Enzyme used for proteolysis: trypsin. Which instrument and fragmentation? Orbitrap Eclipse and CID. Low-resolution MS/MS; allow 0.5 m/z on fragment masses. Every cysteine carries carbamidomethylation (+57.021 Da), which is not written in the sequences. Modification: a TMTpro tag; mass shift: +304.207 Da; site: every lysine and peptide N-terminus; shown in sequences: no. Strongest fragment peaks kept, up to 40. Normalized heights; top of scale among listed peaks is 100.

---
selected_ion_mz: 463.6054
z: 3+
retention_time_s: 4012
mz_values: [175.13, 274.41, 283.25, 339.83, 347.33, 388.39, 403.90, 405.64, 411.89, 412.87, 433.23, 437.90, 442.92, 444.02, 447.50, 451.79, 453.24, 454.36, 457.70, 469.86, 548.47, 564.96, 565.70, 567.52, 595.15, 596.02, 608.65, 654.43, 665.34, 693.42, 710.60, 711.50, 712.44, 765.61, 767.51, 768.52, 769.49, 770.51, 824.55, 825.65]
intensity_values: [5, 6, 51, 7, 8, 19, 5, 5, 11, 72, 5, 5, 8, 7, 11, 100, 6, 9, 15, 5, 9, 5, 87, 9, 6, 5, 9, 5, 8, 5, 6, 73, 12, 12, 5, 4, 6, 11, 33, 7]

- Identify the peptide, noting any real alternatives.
  FDSGLNK
Confidence: 98%

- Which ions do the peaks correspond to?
  451.79: y_1 | 565.70: y_2 | 283.25: y_2²⁺ | 339.83: y_3²⁺ | 411.89: y_5²⁺ | 567.52: b_2 | 654.43: b_3 | 711.50: b_4 | 824.55: b_5 | 412.87: b_5²⁺ | 548.47: y_2-NH3 | 347.33: b_4-H2O²⁺ | 457.70: prec-H2O³⁺ | 712.44: b_4 13C | 825.65: b_5 13C

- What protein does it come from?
  Sodium/potassium-transporting ATPase subunit beta-3 (Atp1b3, P97370), residues 236 to 242.

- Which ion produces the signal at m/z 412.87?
  m/z 412.87, ion b_5²⁺, the first 5 residues (FDSGL), charge 2+.

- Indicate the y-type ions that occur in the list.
  y1, y2, y3 and y5.